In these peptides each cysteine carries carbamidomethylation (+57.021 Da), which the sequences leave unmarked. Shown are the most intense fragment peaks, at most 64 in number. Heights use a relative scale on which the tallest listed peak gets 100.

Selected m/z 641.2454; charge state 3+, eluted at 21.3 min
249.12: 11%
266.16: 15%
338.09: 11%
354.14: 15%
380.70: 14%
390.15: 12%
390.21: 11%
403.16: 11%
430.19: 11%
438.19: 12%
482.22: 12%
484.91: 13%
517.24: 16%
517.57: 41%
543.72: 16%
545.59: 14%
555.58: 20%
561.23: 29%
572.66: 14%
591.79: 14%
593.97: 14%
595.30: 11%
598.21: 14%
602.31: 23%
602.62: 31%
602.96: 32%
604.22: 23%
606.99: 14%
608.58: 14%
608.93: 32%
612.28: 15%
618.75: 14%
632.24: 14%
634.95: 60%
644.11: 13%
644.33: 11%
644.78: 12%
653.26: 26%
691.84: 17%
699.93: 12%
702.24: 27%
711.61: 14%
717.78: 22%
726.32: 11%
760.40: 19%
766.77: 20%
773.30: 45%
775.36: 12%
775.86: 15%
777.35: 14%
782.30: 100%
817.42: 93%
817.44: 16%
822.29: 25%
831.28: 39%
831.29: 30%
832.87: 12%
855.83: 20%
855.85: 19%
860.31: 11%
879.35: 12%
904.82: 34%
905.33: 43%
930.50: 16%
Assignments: y10++ at 561.23, y11++ +D at 618.75, y12++ +S[+79.9663] at 702.24, y14++ +EE at 831.29, y15++ +F at 904.82, b3 +LFE at 390.21, b12++ at 766.77, y12-H3PO4++ at 653.26, y14-H3PO4++ at 782.30, y14-H2O++ at 822.29, y15-H3PO4++ at 855.83, b12-H3PO4++ at 717.78, precursor-H3PO4+++ at 608.58, y15++ iso1 at 905.33
Candidates, best first:
- LFEES[+79.9663]DDKEDEDADGK	very likely, 90%
Modifications: phosphorylation on S5
Molecular formula: C75H113N18O39P
Calculated monoisotopic mass: 1920.7150 Da
Error: -0.3 ppm
Share of listed intensity explained: 30%
Backbone bonds with an ion: 7 of 15
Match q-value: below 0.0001
Species: Homo sapiens
Order not shown by the fragments: D7-D12, A13-K16

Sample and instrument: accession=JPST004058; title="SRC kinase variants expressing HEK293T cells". The sample originates from Homo sapiens. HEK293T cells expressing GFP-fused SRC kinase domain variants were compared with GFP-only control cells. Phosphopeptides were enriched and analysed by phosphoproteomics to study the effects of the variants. Recorded for this sample: strain: HEK293T; material: cell lysate; extract: TiO2 phosphopeptide enrichment; genotype: GFP only (control). The digesting enzyme was trypsin.